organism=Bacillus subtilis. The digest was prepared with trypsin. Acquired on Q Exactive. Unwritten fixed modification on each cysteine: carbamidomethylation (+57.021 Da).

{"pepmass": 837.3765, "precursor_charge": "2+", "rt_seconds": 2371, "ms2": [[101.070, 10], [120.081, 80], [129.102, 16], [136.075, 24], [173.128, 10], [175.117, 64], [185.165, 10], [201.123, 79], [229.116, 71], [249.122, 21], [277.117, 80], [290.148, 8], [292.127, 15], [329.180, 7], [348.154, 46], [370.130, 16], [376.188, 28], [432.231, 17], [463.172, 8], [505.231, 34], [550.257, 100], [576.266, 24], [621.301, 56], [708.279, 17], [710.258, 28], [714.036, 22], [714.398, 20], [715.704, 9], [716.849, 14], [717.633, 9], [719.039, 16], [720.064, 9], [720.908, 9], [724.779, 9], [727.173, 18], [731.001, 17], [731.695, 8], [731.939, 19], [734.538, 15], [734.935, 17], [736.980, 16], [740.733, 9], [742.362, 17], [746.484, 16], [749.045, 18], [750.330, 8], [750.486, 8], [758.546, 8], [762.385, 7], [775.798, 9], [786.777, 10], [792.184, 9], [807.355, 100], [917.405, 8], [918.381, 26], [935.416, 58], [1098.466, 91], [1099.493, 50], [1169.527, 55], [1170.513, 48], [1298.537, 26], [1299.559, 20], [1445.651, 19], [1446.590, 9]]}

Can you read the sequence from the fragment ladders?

Neutral precursor mass: 1672.738 Da, from m/z 837.3765 at charge 2+.

y ladder as read from the C-terminus, with water plus a proton (19.018) as the base:
y1 175.117: +156.099 = R
y2 290.148: +115.031 = D
y4 550.257: +260.109 = a gap that may be L/I + M(+15.99), or P + Y (this step gives no order)
y5 621.301: +71.044 = A
y6 750.330: +129.029 = E
y7 807.355: +57.025 = G
y8 935.416: +128.061 = Q
y9 1098.466: +163.050 = Y
Last y ion to MH+: 575.28 = an unresolved gap

b series, read from the N-terminus, starting from a proton (1.007):
b2 229.116: +228.109 = a gap that may be D + L/I, or E + V, or M + P (this step gives no order)
b3 376.188: +147.072 = F
b4 505.231: +129.043 = E
b5 576.266: +71.035 = A

What the steps support is [228.109]FEAYQGEA[260.109]DR; they leave the rest open.

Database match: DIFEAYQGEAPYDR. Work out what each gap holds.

- DI: calculated 228.111, observed 228.109
- PY: calculated 260.116, observed 260.109
Total: 1672.737 Da calculated, 1672.738 Da from the precursor.

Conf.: very strong, 99%
Labelled peaks: 175.117: y1 +R; 290.148: y2 +D; 550.257: y4 +PY; 621.301: y5 +A; 750.330: y6 +E; 807.355: y7 +G; 935.416: y8 +Q; 1098.466: y9 +Y; 1169.527: y10 +A; 1445.651: y12 +FE; 229.116: b2 +DI; 376.188: b3 +F; 505.231: b4 +E; 576.266: b5 +A; 917.405: y8-H2O; 918.381: y8-NH3; 201.123: a2; 249.122: internal FE-CO; 277.117: internal FE; 292.127: internal YQ; 348.154: internal FEA; 101.070: Q immonium; 120.081: F immonium; 136.075: Y immonium